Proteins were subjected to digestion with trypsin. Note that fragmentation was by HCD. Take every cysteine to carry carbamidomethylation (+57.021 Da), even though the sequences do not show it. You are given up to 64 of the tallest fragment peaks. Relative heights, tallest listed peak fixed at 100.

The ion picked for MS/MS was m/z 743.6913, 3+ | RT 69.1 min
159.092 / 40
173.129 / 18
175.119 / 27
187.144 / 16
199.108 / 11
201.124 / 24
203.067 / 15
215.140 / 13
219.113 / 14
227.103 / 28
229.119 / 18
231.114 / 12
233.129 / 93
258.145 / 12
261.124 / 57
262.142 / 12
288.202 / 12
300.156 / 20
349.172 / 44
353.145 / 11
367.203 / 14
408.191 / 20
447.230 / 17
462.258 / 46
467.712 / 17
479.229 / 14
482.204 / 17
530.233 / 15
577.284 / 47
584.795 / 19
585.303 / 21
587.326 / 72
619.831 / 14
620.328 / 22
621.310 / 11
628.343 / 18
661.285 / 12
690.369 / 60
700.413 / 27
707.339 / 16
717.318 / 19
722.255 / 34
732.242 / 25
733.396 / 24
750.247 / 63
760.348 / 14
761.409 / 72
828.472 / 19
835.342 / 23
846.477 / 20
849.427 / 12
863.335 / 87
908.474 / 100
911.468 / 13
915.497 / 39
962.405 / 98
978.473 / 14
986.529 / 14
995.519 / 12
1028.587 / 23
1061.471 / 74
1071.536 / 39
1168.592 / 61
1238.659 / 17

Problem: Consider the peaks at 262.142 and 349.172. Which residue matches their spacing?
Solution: The spacing of 87.030 matches serine (S), whose residue mass is 87.032.

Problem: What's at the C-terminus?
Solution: K (lysine).

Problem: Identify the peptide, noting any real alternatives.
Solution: SDYCSHIVVPYFALDLSDK
How sure: very strong

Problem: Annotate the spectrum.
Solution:
- y_8, 908.474
- b_8, 962.405
- internal-PY-CO, 233.129
- b_7, 863.335
- b_9, 1061.471
- y_7, 761.409
- b_6, 750.247
- y_10, 1168.592
- y_6, 690.369
- internal-PY, 261.124
- y_5, 577.284
- y_4, 462.258
- y_3, 349.172
- y_9, 1071.536
- a_6, 722.255
- b_6-H2O, 732.242
- internal-LS, 201.124
- a_7, 835.342
- internal-PYF, 408.191
- internal-ALD, 300.156
- y_10++, 584.795
- internal-LD, 229.119
- internal-LS-CO, 173.129
- internal-PYFALD, 707.339
- b_2, 203.067
- internal-PYFA, 479.229
- internal-FA, 219.113
- y_2, 262.142

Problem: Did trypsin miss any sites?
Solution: No.

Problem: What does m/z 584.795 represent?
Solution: The ion y_10++ accounts for m/z 584.795: the last 10 residues (PYFALDLSDK), charge 2+.